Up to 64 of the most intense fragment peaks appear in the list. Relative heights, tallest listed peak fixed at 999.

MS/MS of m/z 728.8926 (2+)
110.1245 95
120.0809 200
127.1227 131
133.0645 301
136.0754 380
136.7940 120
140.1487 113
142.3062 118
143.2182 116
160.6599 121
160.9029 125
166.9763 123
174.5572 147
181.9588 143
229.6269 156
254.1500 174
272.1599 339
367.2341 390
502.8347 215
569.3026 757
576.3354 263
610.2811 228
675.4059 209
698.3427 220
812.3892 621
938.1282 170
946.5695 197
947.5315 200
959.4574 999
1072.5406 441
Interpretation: GITLLFNEPPEAR
Estimated confidence: 0.99
Not ruled out: none
PTMs: none
Calculated mass: 1455.7722 Da
Precursor error: -1.1 ppm
Share of listed intensity explained: 53%
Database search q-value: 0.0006
Neutral mass: 1455.771 Da
Order not shown by the fragments: G1-T3, P9-R13
Peaks accounted for:
120.08 imm F
254.15 b3-H2O
272.16 b3
367.23 b4-H2O
569.30 y5
698.34 y6
812.39 y7
959.46 y8
1072.54 y9

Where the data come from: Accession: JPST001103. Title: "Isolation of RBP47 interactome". Material from Arabidopsis thaliana was analysed. The sample: material: leaf; extract: anti-GFP immunoprecipitate, on-bead tryptic digest. The peptides result from digestion with trypsin. The instrument used was LTQ Orbitrap.